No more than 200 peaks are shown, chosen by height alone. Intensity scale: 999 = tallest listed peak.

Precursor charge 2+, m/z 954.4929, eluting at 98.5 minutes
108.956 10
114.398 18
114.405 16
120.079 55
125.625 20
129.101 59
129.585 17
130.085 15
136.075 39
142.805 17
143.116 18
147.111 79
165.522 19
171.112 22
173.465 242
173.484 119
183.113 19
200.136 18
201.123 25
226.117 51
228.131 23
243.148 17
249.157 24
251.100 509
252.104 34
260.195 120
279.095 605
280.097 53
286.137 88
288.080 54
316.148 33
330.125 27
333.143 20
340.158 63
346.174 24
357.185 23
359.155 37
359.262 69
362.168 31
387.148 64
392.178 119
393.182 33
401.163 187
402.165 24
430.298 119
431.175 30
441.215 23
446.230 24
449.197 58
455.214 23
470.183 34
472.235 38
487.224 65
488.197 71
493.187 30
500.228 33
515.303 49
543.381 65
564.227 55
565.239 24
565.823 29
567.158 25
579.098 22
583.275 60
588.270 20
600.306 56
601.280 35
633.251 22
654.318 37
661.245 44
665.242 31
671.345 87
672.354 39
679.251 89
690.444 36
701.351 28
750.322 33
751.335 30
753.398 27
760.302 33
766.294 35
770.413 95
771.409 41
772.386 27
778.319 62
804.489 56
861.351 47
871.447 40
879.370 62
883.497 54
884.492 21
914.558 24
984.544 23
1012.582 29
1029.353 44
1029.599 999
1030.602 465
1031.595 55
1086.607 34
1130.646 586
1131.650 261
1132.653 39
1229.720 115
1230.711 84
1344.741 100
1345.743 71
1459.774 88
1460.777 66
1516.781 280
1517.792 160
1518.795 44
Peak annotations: 1029.599 [y9] | 279.095 [b2] | 1130.646 [y10] | 251.100 [a2] | 1030.602 [y9 M+1] | 1516.781 [y14] | 1131.650 [y10 M+1] | 401.163 [internal-IGDD] | 1517.792 [y14 M+1] | 260.195 [y2] | 392.178 [b3] | 430.298 [y4] | 1229.720 [y11] | 1344.741 [y12] | 679.251 [b6] | 1459.774 [y13] | 286.137 [internal-IGD] | 671.345 [internal-PQNFLA] | 147.111 [y1] | 1345.743 [y12 M+1] | 359.262 [y3] | 1460.777 [y13 M+1] | 487.224 [internal-PQNF] | 543.381 [y5] | 387.148 [internal-GDDV] | 340.158 [internal-PQN] | 778.319 [b7] | 879.370 [b8] | 129.101 [y1-18] | 449.197 [b4] | 804.489 [y7] | 600.306 [internal-PQNFL] | 120.079 [immonium F] | 564.227 [b5] | 288.080 [internal-GDD] | 280.097 [b2 M+1] | 226.117 [internal-PQ] | 515.303 [y9^2] | 861.351 [b8-18] | 1518.795 [y14 M+2] | 661.245 [b6-18] | 136.075 [immonium Y] | 672.354 [internal-PQNFLA M+1] | 1132.653 [y10 M+2] | 690.444 [y6] | 252.104 [a2 M+1] | 760.302 [b7-18] | 750.322 [a7] | 316.148 [internal-DVT] | 393.182 [b3 M+1] | 431.175 [internal-DDVT] | 1012.582 [y9-17] | 565.823 [y10^2] | 330.125 [internal-DDV] | 201.123 [internal-VT] | 402.165 [internal-IGDD M+1] | 171.112 [internal-IG] | 143.116 [internal-IG-28]
Best match: DYIGDDVTPQNFLAVLK (very strong, 99%)
Calculated monoisotopic mass: 1906.9676 Da | Precursor mass error: +1.9 ppm | Source protein: Pecanex-like protein (ROHU_035655, A0A498LHW1) | Precursor neutral mass: 1906.971 Da

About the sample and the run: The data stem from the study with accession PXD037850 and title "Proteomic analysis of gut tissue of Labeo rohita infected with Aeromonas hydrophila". Taxon: Labeo rohita. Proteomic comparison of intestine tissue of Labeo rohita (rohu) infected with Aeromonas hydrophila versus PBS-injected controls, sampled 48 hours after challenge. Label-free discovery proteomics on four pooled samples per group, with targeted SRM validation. Enzyme: trypsin. Which instrument and fragmentation? Orbitrap Fusion and HCD.